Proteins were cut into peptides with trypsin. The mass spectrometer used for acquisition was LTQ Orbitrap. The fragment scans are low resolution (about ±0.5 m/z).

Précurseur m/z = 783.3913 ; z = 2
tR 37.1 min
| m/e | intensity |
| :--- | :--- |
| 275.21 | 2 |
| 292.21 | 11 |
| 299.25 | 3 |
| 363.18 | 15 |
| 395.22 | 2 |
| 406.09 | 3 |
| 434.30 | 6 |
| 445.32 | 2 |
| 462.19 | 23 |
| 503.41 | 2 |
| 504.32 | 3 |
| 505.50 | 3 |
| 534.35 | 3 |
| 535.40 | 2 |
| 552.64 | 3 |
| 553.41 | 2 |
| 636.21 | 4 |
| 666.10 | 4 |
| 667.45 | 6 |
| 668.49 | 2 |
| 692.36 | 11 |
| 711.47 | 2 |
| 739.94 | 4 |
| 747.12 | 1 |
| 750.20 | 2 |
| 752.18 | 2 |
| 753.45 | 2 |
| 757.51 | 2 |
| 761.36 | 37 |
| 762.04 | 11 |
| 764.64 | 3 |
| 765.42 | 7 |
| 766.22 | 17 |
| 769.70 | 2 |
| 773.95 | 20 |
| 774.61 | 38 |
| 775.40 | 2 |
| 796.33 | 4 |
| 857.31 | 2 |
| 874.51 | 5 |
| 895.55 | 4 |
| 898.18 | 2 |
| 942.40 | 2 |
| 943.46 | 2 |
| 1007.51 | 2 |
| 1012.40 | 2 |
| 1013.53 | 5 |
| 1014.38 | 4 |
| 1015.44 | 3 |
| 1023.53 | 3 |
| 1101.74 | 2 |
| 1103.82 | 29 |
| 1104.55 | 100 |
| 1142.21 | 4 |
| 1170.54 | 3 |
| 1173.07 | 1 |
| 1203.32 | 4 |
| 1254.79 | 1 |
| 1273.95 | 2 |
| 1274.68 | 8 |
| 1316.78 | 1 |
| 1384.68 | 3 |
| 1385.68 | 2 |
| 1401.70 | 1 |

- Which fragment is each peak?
  1104.55: y10
774.61: parent-18^2+
462.19: b4
363.18: b3
292.21: b2
692.36: y6
1274.68: y12
434.30: a4
874.51: b8
1384.68: y13-18
504.32: y9^2+
1170.54: b11-17

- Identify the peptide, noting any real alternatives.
  YQAVPSEVPSEEPK(+6)
P(correct): 99%
Competing matches: none found

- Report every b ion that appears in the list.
  b2, b3, b4 and b8.

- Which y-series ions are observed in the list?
  y6, y9, y10 and y12.